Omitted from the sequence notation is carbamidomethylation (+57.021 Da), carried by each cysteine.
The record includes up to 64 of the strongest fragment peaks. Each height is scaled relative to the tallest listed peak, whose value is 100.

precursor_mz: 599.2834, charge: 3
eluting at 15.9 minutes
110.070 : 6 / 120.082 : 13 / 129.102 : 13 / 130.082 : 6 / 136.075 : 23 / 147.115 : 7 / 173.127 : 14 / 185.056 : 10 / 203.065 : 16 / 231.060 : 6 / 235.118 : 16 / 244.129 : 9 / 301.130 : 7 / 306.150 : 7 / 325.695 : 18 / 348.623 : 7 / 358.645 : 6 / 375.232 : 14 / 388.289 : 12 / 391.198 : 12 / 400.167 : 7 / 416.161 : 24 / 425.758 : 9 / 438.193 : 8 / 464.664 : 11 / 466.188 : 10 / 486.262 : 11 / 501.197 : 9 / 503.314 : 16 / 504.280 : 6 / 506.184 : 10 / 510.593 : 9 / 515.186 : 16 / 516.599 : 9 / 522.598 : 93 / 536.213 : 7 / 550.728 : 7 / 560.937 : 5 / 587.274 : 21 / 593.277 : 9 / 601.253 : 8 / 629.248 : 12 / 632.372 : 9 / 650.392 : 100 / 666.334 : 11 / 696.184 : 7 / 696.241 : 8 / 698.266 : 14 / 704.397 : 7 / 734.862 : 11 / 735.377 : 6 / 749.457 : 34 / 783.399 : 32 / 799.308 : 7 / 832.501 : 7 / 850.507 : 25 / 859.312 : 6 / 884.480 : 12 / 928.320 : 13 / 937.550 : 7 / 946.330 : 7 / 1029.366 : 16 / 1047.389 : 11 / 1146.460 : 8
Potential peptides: {"DDPHACYSTVFDKLK": "99%"}
Mass error: +2.0 ppm
Share of listed intensity explained: 75%
Bond coverage: 13 of 14
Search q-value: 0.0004
Taxon: Bos taurus
Precursor neutral mass: 1794.828 Da
Assignments:
m/z 147.12: y1
m/z 388.29: y3
m/z 503.31: y4
m/z 650.39: y5
m/z 325.70: y5++
m/z 749.46: y6
m/z 375.23: y6++
m/z 850.51: y7
m/z 425.76: y7++
m/z 937.55: y8
m/z 666.33: y11++
m/z 734.86: y12++
m/z 783.40: y13++
m/z 522.60: y13+++
m/z 560.94: y14+++
m/z 231.06: b2
m/z 536.21: b5
m/z 696.24: b6
m/z 348.62: b6++
m/z 859.31: b7
m/z 946.33: b8
m/z 1047.39: b9
m/z 1146.46: b10
m/z 129.10: y1-H2O
m/z 632.37: y5-H2O
m/z 832.50: y7-H2O
m/z 928.32: b8-H2O
m/z 464.66: b8-H2O++
m/z 1029.37: b9-H2O
m/z 515.19: b9-H2O++
m/z 203.07: a2
m/z 593.28: parent-H2O+++
m/z 235.12: PH internal
m/z 244.13: DK internal
m/z 391.20: FDK internal
m/z 466.19: PHAC internal
m/z 504.28: FDKL internal
m/z 629.25: PHACY internal
m/z 110.07: imm H
m/z 120.08: imm F
m/z 136.08: imm Y

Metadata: The sample derives from Homo sapiens. Sample conditions: strain: SH-SY5Y; material: culture medium (secretome); treatment: none; medium: DMEM with 10% FBS; method: nanoLC ZenoTOF 7600 DDA. enzyme=trypsin.